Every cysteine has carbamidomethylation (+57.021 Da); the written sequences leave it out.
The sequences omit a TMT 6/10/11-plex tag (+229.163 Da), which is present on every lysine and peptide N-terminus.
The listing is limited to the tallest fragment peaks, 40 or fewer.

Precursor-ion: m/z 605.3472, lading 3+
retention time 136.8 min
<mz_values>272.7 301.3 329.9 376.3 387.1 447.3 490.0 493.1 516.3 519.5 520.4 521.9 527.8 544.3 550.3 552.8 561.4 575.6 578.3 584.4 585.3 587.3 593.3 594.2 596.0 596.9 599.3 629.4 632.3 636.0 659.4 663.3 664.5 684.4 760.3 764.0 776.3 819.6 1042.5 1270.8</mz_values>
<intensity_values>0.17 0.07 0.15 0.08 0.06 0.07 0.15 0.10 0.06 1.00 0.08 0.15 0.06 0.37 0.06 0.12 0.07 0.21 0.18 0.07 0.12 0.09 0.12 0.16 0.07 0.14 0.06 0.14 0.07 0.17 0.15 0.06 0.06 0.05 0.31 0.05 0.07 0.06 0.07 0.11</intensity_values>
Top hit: FYIQGFGLDPAK (probable)
PTMs: only the fixed ones
Precursor mass error: +1.0 ppm
Share of listed intensity explained: 32%
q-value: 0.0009
Source protein: Glucosamine-6-phosphate deaminase (PAPYR_5649, A0ABQ8UHG3)
Protein positions: 129-140
Taxon: Paratrimastix pyriformis
Peptide ends: one end was not made by the enzyme
Residues whose order the peaks leave open: F1-F6
Marked peaks: {"y(3)²⁺": 272.7, "y(1)": 376.3, "y(2)": 447.3, "b(6)²⁺": 493.1, "b(7)²⁺": 521.9, "y(3)": 544.3, "b(8)²⁺": 578.3, "p-H2O³⁺": 599.3, "y(10)-NH3²⁺ or y(10)-H2O²⁺": 629.4, "b(9)²⁺": 636.0, "y(4)": 659.4, "b(10)²⁺": 684.4, "b(7)": 1042.5}

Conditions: Sampled organism(s): Paratrimastix pyriformis. The sample: material: cells; tmt channels: differential centrifugation subcellular fractions (LOPIT). The proteins were cleaved with trypsin. Note that the data were acquired on Orbitrap Fusion with CID fragmentation. Fragment masses are of low resolution, good to about 0.5 m/z.